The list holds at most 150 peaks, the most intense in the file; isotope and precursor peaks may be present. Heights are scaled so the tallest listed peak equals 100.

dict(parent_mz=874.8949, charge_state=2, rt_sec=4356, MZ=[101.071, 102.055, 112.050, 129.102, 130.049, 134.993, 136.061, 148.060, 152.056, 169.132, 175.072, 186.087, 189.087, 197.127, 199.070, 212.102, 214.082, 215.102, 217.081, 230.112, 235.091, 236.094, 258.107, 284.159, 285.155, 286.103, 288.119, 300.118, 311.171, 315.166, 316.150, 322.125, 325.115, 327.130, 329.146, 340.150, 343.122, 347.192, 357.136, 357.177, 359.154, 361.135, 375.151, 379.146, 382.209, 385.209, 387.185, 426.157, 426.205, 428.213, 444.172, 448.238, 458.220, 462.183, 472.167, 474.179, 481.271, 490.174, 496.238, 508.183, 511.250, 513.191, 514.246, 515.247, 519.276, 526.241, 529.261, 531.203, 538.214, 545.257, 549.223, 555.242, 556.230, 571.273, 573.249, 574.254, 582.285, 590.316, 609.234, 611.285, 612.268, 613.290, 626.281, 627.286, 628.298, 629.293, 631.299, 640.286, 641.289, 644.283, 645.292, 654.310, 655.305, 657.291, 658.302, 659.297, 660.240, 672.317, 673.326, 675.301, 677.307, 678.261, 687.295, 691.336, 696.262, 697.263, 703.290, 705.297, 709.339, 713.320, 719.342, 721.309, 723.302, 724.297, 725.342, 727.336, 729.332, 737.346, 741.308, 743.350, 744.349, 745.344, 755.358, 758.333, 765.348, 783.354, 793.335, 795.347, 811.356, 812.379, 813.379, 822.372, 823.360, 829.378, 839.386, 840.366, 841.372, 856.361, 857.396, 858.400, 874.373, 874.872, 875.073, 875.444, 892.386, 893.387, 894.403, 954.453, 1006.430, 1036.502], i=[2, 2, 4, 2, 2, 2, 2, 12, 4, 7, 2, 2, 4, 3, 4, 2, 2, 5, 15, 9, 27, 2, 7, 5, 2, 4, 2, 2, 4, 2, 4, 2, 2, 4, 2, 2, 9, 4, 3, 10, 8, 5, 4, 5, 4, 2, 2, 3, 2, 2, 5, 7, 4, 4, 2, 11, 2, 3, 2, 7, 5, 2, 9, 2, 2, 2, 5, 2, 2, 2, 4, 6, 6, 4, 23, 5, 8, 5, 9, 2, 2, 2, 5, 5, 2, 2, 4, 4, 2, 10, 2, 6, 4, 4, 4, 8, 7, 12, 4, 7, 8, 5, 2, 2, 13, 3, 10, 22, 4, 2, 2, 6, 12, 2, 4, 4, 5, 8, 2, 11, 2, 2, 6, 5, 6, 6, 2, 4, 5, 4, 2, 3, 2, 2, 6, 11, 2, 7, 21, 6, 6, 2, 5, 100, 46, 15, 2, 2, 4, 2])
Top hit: VDTQEVANPVSTEGSSE
Confidence in the match: secure
Modified residues: none
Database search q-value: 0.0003
Protein match: LPS-assembly lipoprotein LptE (lptE, Q9KTE8)
Protein's organism: Vibrio cholerae
Order taken from the database: V1-D2, Q4-E5
Fragment annotation:
148.060  y1 +E
235.091  y2 +S
322.125  y3 +S
379.146  y4 +G
508.183  y5 +E
609.234  y6 +T
696.262  y7 +S
795.347  y8 +V
892.386  y9 +P
1006.430  y10 +N
215.102  b2 +VD
316.150  b3 +T
573.249  b5 +QE
672.317  b6 +V
743.350  b7 +A
857.396  b8 +N
954.453  b9 +P
130.049  y1-H2O
217.081  y2-H2O
361.135  y4-H2O
490.174  y5-H2O
678.261  y7-H2O
426.205  b4-H2O
555.242  b5-H2O
556.230  b5-NH3
654.310  b6-H2O
725.342  b7-H2O
839.386  b8-H2O
840.366  b8-NH3
1036.502  b10-NH3
545.257  a5
169.132  PV-CO internal
175.072  SS internal
186.087  AN internal
189.087  ST internal
197.127  PV internal
212.102  NP internal
230.112  TQ internal
258.107  QE internal
284.159  PVS internal
285.155  VAN internal
288.119  TEG internal
311.171  NPV internal
357.177  QEV internal
359.154  TQE internal
375.151  STEG internal
382.209  VANP internal
385.209  PVST internal
428.213  QEVA internal
458.220  TQEV internal
474.179  DTQE internal
514.246  PVSTE internal
571.273  PVSTEG internal
101.071  Q immonium
102.055  E immonium
236.094  y2+i
515.247  PVSTE internal+i
574.254  b5+i
673.326  b6+i
697.263  y7+i
744.349  b7+i
841.372  b8-NH3+i
858.400  b8+i
893.387  y9+i

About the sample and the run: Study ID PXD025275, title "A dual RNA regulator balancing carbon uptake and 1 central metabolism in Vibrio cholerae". Species of origin: Vibrio cholerae O1 biovar El Tor str. N16961. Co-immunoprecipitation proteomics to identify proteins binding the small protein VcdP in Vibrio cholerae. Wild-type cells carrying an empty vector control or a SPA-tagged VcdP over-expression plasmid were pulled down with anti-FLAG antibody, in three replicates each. Peptides were generated by digestion with trypsin. Spectra were acquired by HCD fragmentation; the instrument was Q Exactive Plus.